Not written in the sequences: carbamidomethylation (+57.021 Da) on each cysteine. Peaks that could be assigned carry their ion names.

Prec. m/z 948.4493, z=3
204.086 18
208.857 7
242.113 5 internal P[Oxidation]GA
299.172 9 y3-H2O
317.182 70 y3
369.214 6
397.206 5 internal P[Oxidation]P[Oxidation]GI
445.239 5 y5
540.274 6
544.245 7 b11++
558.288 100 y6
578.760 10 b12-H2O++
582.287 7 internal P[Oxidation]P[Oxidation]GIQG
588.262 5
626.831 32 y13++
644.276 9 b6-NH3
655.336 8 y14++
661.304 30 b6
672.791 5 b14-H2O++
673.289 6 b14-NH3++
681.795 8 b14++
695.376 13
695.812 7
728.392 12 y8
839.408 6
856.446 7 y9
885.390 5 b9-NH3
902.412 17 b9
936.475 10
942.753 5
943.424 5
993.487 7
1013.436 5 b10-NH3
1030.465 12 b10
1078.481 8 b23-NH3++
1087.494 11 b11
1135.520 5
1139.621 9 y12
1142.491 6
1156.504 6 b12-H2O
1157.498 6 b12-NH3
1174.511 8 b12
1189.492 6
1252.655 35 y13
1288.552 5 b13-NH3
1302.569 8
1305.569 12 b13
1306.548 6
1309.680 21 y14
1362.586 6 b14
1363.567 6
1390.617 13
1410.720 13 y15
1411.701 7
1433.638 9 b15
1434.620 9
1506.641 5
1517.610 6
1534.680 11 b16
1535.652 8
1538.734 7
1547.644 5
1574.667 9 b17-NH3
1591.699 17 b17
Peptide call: QGFRGDP[Oxidation]GAQGSMGATGP[Oxidation]P[Oxidation]GIQGLP[Oxidation]GAP[Oxidation]GK (prob. 0.70); else something unlisted (prob. 0.30)

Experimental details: Species sampled: Pocillopora acuta. Sample conditions: material: whole larvae (pool of 10); time: stage 4 settler. Proteolysis was carried out with trypsin. MS instrument: Q Exactive HF | fragmentation: HCD.